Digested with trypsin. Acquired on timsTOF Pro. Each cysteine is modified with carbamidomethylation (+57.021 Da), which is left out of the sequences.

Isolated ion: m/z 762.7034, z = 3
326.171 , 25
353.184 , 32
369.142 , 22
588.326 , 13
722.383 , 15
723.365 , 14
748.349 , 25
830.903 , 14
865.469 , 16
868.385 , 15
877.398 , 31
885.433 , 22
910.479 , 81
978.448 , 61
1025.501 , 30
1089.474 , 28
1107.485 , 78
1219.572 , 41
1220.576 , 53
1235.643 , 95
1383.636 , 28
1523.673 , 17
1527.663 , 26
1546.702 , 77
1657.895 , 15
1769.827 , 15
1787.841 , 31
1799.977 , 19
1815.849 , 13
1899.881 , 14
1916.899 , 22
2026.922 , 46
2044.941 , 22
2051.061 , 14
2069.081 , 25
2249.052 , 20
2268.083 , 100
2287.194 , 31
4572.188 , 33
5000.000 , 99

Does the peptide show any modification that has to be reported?
None to report.

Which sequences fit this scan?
{"QLQEQIYYLETECHYLR": "very high, 99%"}

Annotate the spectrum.
1107.485 y8
1546.702 y11
978.448 y7
1220.576 y9
2026.922 y15-18
353.184 b3-17
877.398 y6
1787.841 y13
1089.474 y8-18
1383.636 y10
748.349 y5
1916.899 y14
2044.941 y15
1769.827 y13-18
722.383 b6-18
723.365 b6-17
588.326 y4